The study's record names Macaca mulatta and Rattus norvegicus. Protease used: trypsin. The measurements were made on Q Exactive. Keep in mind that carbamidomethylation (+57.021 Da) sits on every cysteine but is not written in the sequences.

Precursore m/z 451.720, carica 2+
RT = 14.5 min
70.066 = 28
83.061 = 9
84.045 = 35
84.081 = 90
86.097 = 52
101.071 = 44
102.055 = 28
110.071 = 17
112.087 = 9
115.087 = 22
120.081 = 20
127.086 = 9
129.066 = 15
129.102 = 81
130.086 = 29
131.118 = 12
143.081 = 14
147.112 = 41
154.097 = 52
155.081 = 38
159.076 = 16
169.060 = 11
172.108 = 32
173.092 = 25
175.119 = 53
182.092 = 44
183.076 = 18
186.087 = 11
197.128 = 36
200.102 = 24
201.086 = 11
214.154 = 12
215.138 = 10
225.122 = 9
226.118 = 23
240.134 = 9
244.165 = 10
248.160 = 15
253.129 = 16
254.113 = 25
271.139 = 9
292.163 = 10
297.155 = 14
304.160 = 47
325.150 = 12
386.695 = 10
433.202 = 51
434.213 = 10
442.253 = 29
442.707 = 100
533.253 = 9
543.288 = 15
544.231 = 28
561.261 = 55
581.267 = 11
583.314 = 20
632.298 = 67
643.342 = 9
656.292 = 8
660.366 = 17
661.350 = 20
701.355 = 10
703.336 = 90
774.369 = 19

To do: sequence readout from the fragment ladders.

The precursor at m/z 451.720 with charge 2+ has a neutral mass of 901.425 Da.

y series, C-terminal end first, starting from the mass of water plus a proton (19.018):
y1 175.119: +156.101 = R
y2 304.160: +129.041 = E
y3 433.202: +129.042 = E
y4 561.261: +128.059 = Q
y5 632.298: +71.037 = A
y6 703.336: +71.038 = A
y7 774.369: +71.033 = A
From the final y ion to the full peptide (MH+): 128.06 = Q

Reading the b ions from the N-terminus, with a proton (1.007) as the start:
b2 200.102: +199.095 = tentatively A + Q, order unknown
b3 271.139: +71.037 = A

With a calculated mass of 901.425 Da, QAAAQEER is the matched peptide.

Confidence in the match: 99%
Fragment annotation: 175.12 [y1 +R] | 304.16 [y2 +E] | 433.20 [y3 +E] | 561.26 [y4 +Q] | 632.30 [y5 +A] | 703.34 [y6 +A] | 774.37 [y7 +A] | 200.10 [b2 +QA] | 271.14 [b3 +A] | 544.23 [y4-NH3] | 182.09 [b2-H2O] | 183.08 [b2-NH3] | 253.13 [b3-H2O] | 254.11 [b3-NH3] | 325.15 [b4-NH3] | 581.27 [b6-H2O] | 101.07 [a1] | 172.11 [a2] | 115.09 [internal AA-CO] | 143.08 [internal AA] | 84.05 [immonium E-H2O] | 102.06 [immonium E] | 112.09 [immonium R-NH3]